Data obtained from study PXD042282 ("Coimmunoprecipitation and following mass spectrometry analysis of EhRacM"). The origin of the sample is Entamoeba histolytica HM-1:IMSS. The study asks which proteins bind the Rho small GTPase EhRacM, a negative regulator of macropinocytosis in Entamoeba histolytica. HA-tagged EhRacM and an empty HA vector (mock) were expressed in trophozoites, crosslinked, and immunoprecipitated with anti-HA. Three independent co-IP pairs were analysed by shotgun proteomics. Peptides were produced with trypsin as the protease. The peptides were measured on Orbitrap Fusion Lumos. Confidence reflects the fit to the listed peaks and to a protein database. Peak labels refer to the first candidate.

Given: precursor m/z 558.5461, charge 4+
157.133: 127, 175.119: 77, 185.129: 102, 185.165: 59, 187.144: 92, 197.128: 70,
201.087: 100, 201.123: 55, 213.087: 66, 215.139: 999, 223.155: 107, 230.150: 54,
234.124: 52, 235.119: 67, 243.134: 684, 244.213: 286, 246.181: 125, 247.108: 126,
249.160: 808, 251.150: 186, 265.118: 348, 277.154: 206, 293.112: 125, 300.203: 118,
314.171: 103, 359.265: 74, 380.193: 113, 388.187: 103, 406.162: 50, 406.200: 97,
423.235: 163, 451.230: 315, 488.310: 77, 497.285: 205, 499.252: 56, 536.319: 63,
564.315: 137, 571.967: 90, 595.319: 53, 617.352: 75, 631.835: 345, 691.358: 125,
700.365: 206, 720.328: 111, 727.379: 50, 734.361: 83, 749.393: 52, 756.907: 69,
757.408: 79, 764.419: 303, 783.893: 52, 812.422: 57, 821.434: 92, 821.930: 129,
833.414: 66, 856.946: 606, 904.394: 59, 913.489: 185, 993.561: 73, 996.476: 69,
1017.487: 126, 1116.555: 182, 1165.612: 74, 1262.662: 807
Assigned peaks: 246.181 y2; 359.265 y3; 488.310 y4; 617.352 y5; 764.419 y6; 993.561 y8; 497.285 y8²⁺; 1165.612 y10; 1262.662 y11; 631.835 y11²⁺; 700.365 y12²⁺; 756.907 y13²⁺; 821.434 y14²⁺; 856.946 y15²⁺; 913.489 y16²⁺; 243.134 b2; 406.200 b3; 691.358 y12-H2O²⁺; 812.422 y14-H2O²⁺; 388.187 b3-H2O; 215.139 a2; 157.133 internal LA-CO; 185.129 internal LA; 201.087 internal AE; 223.155 internal LH-CO; 230.150 internal TK; 235.119 internal HP; 249.160 internal YL-CO; 251.150 internal LH; 265.118 internal EY-CO; 277.154 internal YL; 293.112 internal EY; 314.171 internal LAE; 380.193 internal ELH; 406.162 internal FEE; 451.230 internal AELH; 499.252 internal PGDTK; 757.408 y13²⁺+i; 821.930 y14²⁺+i
Best match: IEYLAELHPGDTKFEELVK
Confidence: 99%
Modified residues: none
Formula: C103H159N23O32
Monoisotopic mass: 2230.1522 Da
Bonds covered: 14 of 18
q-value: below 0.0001
Taxon: Entamoeba histolytica
Precursor neutral mass: 2230.155 Da